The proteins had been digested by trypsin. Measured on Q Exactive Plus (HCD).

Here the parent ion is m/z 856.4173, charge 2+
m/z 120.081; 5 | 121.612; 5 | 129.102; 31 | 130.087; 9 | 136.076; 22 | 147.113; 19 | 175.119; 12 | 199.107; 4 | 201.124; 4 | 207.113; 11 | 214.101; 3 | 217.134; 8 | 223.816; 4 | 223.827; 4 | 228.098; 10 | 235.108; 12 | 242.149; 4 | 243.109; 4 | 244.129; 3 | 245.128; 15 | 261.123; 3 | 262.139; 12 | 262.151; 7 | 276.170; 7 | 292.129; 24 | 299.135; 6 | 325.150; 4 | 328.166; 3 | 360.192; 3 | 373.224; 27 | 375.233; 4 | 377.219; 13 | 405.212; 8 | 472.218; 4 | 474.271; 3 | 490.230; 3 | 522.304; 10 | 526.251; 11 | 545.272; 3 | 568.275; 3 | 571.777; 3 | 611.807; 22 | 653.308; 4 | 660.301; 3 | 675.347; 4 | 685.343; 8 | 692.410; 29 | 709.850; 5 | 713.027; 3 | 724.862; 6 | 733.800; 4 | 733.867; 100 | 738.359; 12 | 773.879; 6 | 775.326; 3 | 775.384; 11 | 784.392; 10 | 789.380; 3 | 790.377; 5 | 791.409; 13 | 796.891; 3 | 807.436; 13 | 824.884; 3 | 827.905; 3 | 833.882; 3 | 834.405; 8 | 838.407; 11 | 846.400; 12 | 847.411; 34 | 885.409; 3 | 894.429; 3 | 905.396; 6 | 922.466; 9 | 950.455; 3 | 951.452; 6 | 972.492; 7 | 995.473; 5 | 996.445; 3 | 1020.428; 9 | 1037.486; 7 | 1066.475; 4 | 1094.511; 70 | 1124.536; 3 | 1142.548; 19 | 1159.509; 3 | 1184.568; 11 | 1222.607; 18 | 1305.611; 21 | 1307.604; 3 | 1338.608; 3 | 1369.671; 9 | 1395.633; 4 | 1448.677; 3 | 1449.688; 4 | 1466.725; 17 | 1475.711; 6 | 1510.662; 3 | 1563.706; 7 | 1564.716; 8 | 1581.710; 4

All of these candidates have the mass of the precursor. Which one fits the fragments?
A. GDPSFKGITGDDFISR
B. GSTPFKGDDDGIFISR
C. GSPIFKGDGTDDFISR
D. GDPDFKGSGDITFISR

Option: B; peptide: GSTPFKGDDDGIFISR. A count of matched b and y ions gives 5 for A, 22 for B, 6 for C and 6 for D.

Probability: 99%
Annotation: 120.081 is imm. F, 175.119 is y1, 199.107 is int(TP), 201.124 is int(IS), 217.134 is int(PF-CO), 228.098 is b3-H2O, 245.128 is int(PF), 262.151 is y2, 276.170 is int(FK), 325.150 is b4-H2O, 373.224 is int(PFK), 375.233 is y3, 472.218 is b5-H2O, 474.271 is int(TPFK), 490.230 is b5, 522.304 is y4, 545.272 is int(PFKGD), 611.807 is y11++, 660.301 is b13-H2O++, 675.347 is b7, 685.343 is y12++, 692.410 is y6, 724.862 is y13-H2O++, 733.867 is y13++, 775.384 is y14-H2O++, 784.392 is y14++, 790.377 is b8, 807.436 is y7, 827.905 is y15++, 847.411 is p-H2O++, 905.396 is b9, 922.466 is y8, 1020.428 is b10, 1037.486 is y9, 1094.511 is y10, 1222.607 is y11, 1369.671 is y12, 1466.725 is y13